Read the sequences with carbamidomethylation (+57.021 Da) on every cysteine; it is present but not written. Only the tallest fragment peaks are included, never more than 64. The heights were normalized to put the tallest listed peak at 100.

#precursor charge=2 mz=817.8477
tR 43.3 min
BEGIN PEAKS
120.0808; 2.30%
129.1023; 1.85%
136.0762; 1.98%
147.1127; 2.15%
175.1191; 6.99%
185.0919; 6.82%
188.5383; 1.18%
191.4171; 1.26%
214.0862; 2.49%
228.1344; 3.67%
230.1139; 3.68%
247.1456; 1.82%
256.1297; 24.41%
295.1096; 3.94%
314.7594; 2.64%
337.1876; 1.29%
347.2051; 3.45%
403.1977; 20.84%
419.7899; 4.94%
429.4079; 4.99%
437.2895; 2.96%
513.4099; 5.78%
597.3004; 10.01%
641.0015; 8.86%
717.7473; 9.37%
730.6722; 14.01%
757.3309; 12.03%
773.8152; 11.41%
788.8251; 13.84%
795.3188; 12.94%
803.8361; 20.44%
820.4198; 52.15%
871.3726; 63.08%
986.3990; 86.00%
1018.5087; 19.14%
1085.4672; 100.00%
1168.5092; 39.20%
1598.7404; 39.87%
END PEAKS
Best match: [+27.9949]-GVAFM[+15.9949]VDNCSYTAR (0.85) or other (0.15)
PTMs: formylation on the N-terminus and oxidation on M5
Formula: C68H103N19O24S2
Calculated mass: 1633.6865 Da
Mass error: -3.4 ppm
Matched intensity: 62%
Protein's organism: Chlamydomonas reinhardtii
Neutral mass: 1633.681 Da
Residues whose order the peaks leave open: G1-V2, S10-Y11, T12-A13
Peak labels: 1085.4672 y(9) | 986.3990 y(8) | 871.3726 y(7) | 1168.5092 y(10)-CH4SO | 256.1297 b(3) | 403.1977 b(4) | 757.3309 y(6) | 597.3004 y(5) | 175.1191 y(1) | 185.0919 b(2) | 295.1096 int FM[+15.9949] | 228.1344 a(3) | 347.2051 y(3) | 120.0808 imm. F | 136.0762 imm. Y

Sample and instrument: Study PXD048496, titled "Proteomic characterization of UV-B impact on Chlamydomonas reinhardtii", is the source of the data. Organism: Chlamydomonas reinhardtii. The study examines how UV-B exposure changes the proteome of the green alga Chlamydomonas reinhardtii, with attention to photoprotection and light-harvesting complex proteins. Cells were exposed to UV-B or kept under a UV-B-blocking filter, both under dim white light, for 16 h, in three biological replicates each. Sample conditions: material: cells, membrane-enriched pellet; treatment: UV-B; time: 16 h; medium: High Salt Medium. The proteins underwent trypsin digestion. MS/MS acquired on Q Exactive HF.